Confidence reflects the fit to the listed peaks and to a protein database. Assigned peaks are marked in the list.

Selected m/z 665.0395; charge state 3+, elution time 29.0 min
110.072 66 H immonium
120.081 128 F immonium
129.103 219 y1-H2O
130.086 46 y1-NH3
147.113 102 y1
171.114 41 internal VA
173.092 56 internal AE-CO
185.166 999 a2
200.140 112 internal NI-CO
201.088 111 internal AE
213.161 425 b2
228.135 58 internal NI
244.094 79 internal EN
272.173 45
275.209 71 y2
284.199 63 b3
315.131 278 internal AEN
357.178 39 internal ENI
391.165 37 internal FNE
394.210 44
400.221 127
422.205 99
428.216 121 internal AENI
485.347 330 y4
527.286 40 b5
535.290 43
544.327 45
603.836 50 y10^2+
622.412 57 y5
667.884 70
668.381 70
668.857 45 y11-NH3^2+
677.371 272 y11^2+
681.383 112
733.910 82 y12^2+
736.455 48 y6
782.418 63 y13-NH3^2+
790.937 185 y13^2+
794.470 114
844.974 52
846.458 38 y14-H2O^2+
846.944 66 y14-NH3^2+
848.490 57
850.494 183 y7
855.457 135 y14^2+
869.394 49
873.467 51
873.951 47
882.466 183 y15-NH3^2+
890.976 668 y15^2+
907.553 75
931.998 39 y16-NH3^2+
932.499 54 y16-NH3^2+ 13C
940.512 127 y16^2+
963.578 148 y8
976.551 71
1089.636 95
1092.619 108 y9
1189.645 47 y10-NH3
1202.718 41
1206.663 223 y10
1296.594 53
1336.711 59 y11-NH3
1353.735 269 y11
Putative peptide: IVAENIFNEINNHPLKK, probability 99%
Modified residues: none | Molecular formula: C90H145N25O26 | Theoretical neutral mass: 1992.0793 Da | Error: +8.7 ppm | Share of listed intensity explained: 83% | Backbone bonds with an ion: 15 of 16 | Source protein: NAD binding site:FAD-dependent pyridine nucleotide-disulphide oxidoreductase (MMP1332, Q6LXL8) | Species: Methanococcus maripaludis | Stretches of unproven order: P14-L15

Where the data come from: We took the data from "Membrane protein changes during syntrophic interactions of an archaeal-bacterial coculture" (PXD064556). The study covers Nitratidesulfovibrio vulgaris str. Hildenborough and Methanococcus maripaludis S2. Sample details: material: whole cells; medium: CCMA medium, anaerobic, 37 °C; time: stationary phase. The peptides come from proteins digested with trypsin. Spectra were recorded on Orbitrap Exploris 480 using HCD fragmentation.